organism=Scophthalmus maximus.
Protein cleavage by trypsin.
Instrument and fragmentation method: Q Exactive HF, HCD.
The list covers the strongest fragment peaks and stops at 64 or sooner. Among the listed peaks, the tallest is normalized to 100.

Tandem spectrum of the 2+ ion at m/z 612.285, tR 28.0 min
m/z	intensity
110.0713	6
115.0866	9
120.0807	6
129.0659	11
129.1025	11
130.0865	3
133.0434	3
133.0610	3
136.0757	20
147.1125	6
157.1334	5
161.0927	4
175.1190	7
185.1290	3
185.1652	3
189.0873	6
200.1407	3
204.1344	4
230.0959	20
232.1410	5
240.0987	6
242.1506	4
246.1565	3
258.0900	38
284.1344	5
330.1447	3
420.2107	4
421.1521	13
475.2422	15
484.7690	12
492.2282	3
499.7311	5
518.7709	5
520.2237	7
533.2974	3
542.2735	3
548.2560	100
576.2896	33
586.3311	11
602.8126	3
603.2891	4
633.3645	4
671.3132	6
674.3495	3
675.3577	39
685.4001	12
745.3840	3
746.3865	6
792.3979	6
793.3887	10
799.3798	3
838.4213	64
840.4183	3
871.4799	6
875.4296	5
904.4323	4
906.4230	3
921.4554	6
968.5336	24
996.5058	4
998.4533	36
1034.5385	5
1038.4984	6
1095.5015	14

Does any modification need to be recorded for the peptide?
Yes - carbamidomethylation on C4.

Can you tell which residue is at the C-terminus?
Residue: arginine (R).

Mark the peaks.
175.1190 y1, 232.1410 y2, 475.2422 y4, 576.2896 y5, 675.3577 y6, 838.4213 y7, 998.4533 y8, 499.7311 y8++, 1095.5015 y9, 548.2560 y9++, 129.0659 b2, 230.0959 int. PC[+57.0215]-CO, 258.0900 int. PC[+57.0215], 421.1521 int. PC[+57.0215]Y, 520.2237 int. PC[+57.0215]YV, 133.0434 Imm-C(cam), 136.0757 Imm-Y

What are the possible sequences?
GAPC[+57.0215]YVTGWGR (99%)

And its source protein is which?
pancreatic elastase II (F2P81_011751, A0A6A4SUT5), residues 150 to 160 (not unique: other genes encoding it, 2).

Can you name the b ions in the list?
b2.

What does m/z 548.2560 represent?
Identity of m/z 548.2560: y9++ - the last 9 residues (PCYVTGWGR), charge 2+.